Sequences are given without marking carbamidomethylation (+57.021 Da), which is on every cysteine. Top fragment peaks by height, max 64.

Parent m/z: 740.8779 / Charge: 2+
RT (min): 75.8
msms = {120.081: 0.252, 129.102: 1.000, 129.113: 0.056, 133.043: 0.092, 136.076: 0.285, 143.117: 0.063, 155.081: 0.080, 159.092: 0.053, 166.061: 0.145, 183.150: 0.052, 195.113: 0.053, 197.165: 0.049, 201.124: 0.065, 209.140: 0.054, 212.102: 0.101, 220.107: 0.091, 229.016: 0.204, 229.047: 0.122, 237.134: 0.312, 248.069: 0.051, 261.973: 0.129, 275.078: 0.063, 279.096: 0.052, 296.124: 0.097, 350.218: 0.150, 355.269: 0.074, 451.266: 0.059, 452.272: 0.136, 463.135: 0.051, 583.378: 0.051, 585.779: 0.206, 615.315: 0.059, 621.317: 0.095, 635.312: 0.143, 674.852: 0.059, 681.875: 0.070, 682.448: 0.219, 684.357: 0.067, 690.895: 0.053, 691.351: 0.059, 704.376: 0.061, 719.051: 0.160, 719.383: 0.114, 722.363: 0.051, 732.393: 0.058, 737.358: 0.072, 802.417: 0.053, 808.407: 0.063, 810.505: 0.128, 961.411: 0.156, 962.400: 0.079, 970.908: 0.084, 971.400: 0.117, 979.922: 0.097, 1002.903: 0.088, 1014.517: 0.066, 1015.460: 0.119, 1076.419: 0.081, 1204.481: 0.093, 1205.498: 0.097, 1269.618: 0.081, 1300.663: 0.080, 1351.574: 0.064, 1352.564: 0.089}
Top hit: KLLDLVQQSCNY
Est. probability: 90%
Formula: C64H105N17O21S
Cleavages seen: 5 of 11
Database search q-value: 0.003
From protein: NHP2-like protein 1 (SNU13, P55769)
Position in protein: 21-32
Species: Homo sapiens
Residues the ladder does not order: K1-L3, D4-L5, Q8-C10, N11-Y12
Peak identities: 133.04: imm(C(cam)), 136.08: imm(Y), 279.10: y2-NH3, 296.12: y2, 355.27: b3, 583.38: b5, 682.45: b6, 810.51: b7

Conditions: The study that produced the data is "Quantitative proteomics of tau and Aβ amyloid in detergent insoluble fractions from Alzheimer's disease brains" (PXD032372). Sample organism: Homo sapiens. Conditions of this sample: material: frontal cortex; clinical group: Alzheimer's disease. Digestion enzyme: Lys-N. Fragment spectra were generated by HCD and measured on Orbitrap Eclipse.